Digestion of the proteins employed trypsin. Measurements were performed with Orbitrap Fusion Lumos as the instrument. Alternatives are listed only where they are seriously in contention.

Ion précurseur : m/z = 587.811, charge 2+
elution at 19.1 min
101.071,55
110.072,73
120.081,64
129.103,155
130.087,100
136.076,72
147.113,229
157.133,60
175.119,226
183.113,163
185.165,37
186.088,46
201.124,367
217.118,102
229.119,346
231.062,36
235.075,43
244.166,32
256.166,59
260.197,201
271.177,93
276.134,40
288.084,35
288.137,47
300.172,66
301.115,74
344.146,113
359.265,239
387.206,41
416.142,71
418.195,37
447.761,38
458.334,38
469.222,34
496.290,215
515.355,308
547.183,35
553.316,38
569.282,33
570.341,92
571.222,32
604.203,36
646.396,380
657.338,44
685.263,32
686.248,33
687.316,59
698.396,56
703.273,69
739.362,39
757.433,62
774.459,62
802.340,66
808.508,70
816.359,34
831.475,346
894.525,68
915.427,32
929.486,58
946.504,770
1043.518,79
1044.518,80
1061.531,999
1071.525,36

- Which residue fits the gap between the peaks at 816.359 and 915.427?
  The difference is 99.068, which corresponds to valine (V), residue mass 99.068.

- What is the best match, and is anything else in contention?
  IDDGQMGVVLK
ID confidence: very strong

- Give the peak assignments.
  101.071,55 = imm. Q
110.072,73 = ?
120.081,64 = ?
129.103,155 = y1-H2O
130.087,100 = y1-NH3
136.076,72 = ?
147.113,229 = y1
157.133,60 = ?
175.119,226 = ?
183.113,163 = ?
185.165,37 = ?
186.088,46 = GQ internal
201.124,367 = a2
217.118,102 = ?
229.119,346 = b2
231.062,36 = DD internal
235.075,43 = ?
244.166,32 = ?
256.166,59 = GVV internal
260.197,201 = y2
271.177,93 = ?
276.134,40 = ?
288.084,35 = DDG internal
288.137,47 = MGV internal
300.172,66 = ?
301.115,74 = DGQ internal
344.146,113 = b3
359.265,239 = y3
387.206,41 = MGVV internal
416.142,71 = DDGQ internal
418.195,37 = ?
447.761,38 = ?
458.334,38 = y4
469.222,34 = ?
496.290,215 = ?
515.355,308 = y5
547.183,35 = ?
553.316,38 = ?
569.282,33 = ?
570.341,92 = ?
571.222,32 = ?
604.203,36 = ?
646.396,380 = y6
657.338,44 = ?
685.263,32 = ?
686.248,33 = ?
687.316,59 = ?
698.396,56 = ?
703.273,69 = ?
739.362,39 = ?
757.433,62 = y7-NH3
774.459,62 = y7
802.340,66 = ?
808.508,70 = ?
816.359,34 = b8
831.475,346 = y8
894.525,68 = ?
915.427,32 = b9
929.486,58 = ?
946.504,770 = y9
1043.518,79 = y10-H2O
1044.518,80 = y10-H2O M+1
1061.531,999 = y10
1071.525,36 = ?

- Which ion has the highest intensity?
  The annotation at m/z 1061.531 is y10, which stands for the last 10 residues (DDGQMGVVLK), charge 1+.

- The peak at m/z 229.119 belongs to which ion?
  It is b2 at m/z 229.119: the first 2 residues (ID), charge 1+.

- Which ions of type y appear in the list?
  y1, y2, y3, y4, y5, y6, y7, y8, y9 and y10.